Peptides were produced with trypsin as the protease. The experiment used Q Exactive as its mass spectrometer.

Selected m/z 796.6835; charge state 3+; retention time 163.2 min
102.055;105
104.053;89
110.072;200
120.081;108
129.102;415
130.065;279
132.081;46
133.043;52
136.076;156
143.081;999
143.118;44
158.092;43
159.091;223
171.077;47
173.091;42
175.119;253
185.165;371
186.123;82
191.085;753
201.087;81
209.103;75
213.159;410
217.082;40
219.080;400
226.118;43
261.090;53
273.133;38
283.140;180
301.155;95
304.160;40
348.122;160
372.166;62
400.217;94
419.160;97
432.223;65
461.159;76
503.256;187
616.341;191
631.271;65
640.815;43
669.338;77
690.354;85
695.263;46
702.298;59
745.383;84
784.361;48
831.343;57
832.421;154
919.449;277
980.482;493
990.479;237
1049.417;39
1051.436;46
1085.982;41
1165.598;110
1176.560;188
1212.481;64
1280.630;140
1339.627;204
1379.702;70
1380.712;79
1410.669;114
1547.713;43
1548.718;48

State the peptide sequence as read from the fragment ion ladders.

The precursor at m/z 796.6835 with charge 3+ has a neutral mass of 2387.029 Da.

y ions: C-terminus first, starting mass water plus a proton (19.018):
y1 175.119: +156.101 = R
y2 304.160: +129.041 = E
y3 432.223: +128.063 = Q
y4 503.256: +71.033 = A
y5 616.341: +113.085 = L/I
y6 745.383: +129.042 = E
y7 832.421: +87.038 = S
y8 919.449: +87.028 = S
y9 990.479: +71.030 = A
y10 1176.560: +186.081 = W
y11 1339.627: +163.067 = Y
y12 1410.669: +71.042 = A
y13 1547.713: +137.044 = H
Subtracting the last y ion from MH+: 840.32 = an unresolved gap

The b series is read from the N-terminus and starts from a proton (1.007):
b2 219.080: +218.073 = a gap consistent with A + M(+15.99), or M + S
b3 348.122: +129.042 = E
b4 419.160: +71.038 = A
b? 1049.417: +630.257 = an unresolved gap
b? 1212.481: +163.064 = Y

Across the two ladders, b 419.160 to the complement of y 1547.713: 422.17 = an unresolved gap

The steps fix [218.073 Da]EA[422.17 Da]HAYWASSELAQER, where a mass stands for residues that they leave open. Leu and Ile weigh the same, so both are written L.

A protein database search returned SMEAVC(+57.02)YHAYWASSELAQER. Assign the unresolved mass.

SM accounts for the 218.073 gap (calc. 218.073).
VC(+57.02)Y accounts for the 422.17 gap (calc. 422.162).
Total: 2387.031 Da calculated, 2387.029 Da from the precursor.

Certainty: high, 99%
Marked peaks:
102.055 Imm-E
104.053 Imm-M
110.072 Imm-H
133.043 Imm-C(cam)
136.076 Imm-Y
158.092 y1-NH3+
159.091 Imm-W
173.091 int(EA-CO)
175.119 y1+
191.085 a2+
201.087 int(EA)
209.103 int(HA)
217.082 int(SE)
219.080 b2+
261.090 int(ME)
304.160 y2+
348.122 b3+
372.166 int(YHA)
419.160 b4+
432.223 y3+
461.159 int(C(+57.02)YH)
503.256 y4+
616.341 y5+
745.383 y6+
832.421 y7+
919.449 y8+
990.479 y9+
1049.417 b9+
1176.560 y10+
1212.481 b10+
1339.627 y11+
1410.669 y12+
1547.713 y13+
1548.718 y13+ 13C